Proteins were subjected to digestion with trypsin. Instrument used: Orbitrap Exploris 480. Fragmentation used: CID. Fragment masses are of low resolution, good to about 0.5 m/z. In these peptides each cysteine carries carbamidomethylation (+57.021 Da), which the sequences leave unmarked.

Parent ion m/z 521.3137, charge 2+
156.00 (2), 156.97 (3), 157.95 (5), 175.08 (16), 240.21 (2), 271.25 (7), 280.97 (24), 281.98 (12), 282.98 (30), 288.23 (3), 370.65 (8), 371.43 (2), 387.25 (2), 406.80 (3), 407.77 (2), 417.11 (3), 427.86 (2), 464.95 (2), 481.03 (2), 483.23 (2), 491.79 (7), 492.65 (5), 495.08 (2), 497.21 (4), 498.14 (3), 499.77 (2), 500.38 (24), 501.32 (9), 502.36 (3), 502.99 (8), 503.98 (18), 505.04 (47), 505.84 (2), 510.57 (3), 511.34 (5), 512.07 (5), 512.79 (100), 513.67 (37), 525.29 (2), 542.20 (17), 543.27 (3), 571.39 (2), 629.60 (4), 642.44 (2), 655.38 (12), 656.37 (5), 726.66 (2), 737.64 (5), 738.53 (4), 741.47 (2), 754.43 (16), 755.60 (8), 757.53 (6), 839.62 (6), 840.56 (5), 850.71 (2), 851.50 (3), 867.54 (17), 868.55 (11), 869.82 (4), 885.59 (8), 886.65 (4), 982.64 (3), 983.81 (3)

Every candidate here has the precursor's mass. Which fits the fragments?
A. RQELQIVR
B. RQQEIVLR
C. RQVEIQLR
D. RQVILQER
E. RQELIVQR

RQQEIVLR, choice B. Matched b and y ion counts: 6 for A, 12 for B, 7 for C, 6 for D and 5 for E.

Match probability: 0.99
Assigned peaks:
y1: 175.08
y2-NH3: 271.25
y2: 288.23
y3: 387.25
y4: 500.38
y4 isotope: 501.32
precursor-H2O++: 512.79
b4-NH3: 525.29
b4: 542.20
b4 isotope: 543.27
b5: 655.38
b5 isotope: 656.37
b6: 754.43
b6 isotope: 755.60
y6: 757.53
b7: 867.54
y7: 885.59
y7 isotope: 886.65